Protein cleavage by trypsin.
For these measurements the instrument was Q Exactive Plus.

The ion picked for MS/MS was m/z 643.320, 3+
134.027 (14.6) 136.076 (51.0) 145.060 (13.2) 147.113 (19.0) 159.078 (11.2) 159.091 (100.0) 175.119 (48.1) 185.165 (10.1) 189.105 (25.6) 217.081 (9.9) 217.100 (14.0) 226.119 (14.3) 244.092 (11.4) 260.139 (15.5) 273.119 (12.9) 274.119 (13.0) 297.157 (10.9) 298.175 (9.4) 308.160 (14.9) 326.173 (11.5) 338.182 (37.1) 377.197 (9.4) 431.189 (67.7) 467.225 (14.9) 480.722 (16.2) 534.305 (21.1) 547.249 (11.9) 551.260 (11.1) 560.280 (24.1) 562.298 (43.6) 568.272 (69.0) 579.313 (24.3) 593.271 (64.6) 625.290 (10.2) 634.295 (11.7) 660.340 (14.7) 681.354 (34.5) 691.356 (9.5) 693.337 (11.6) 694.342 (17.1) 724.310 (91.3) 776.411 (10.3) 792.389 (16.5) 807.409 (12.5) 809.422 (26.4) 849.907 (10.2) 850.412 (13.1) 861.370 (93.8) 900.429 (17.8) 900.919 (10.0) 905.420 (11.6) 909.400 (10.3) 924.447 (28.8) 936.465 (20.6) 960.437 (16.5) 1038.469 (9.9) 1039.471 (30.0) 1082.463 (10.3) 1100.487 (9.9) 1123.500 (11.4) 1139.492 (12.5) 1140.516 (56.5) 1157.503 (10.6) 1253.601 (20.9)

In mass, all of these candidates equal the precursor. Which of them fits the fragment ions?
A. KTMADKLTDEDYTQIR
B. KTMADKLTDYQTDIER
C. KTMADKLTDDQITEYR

C (KTMADKLTDDQITEYR).

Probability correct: 99%
Peak assignments:
ion	m/z
immonium Y	136.076
y1	175.119
y2	338.182
y3	467.225
b5	547.249
b10-H2O(2+)	551.260
y4	568.272
y5	681.354
y11(2+)	691.356
y6-NH3	792.389
y6	809.422
y14(2+)	849.907
y14(2+) 13C	850.412
y15(2+)	900.429
y7	924.447
y8	1039.471
y9-NH3	1123.500
y9	1140.516
y10	1253.601